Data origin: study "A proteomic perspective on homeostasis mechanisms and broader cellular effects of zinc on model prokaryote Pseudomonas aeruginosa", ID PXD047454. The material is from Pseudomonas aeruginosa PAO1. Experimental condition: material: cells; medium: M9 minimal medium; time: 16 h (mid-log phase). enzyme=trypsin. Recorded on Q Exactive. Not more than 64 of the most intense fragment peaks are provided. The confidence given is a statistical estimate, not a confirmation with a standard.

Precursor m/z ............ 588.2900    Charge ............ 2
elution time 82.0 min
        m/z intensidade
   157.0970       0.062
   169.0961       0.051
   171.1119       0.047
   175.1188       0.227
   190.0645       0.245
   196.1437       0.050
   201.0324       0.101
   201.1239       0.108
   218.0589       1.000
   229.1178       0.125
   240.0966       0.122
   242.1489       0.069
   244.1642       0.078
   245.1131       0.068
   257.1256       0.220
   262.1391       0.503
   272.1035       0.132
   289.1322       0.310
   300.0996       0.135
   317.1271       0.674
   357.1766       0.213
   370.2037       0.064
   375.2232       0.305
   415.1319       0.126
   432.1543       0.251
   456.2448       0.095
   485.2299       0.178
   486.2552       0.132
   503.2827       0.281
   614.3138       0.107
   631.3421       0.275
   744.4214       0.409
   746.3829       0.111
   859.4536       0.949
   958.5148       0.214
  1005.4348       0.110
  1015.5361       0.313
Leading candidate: C[+57.0215]GVDLQQIDK
Confidence: secure
Not ruled out: none close
Mods: carbamidomethylation on C1; Chemical formula: C48H82N14O18S; Calculated monoisotopic mass: 1174.5652 Da; Error: +0.2 ppm; Backbone bonds with an ion: 8 of 9; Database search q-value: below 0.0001; Protein match: Glycine--tRNA ligase beta subunit (glyS, Q9I7B8); Protein positions: 98-107; Measured neutral mass: 1174.565 Da; Residues the ladder does not order: D9-K10
Marked peaks:
internal GV	157.0970
a2	190.0645
internal DL-CO	201.1239
b2	218.0589
internal DL	229.1178
internal LQ	242.1489
y2-NH3	245.1131
internal QQ	257.1256
y2	262.1391
a3	289.1322
b3	317.1271
internal DLQ	357.1766
y3	375.2232
b4	432.1543
internal VDLQ	456.2448
y4-NH3	486.2552
y4	503.2827
y5-NH3	614.3138
y5	631.3421
y6	744.4214
y7	859.4536
y8	958.5148
y9	1015.5361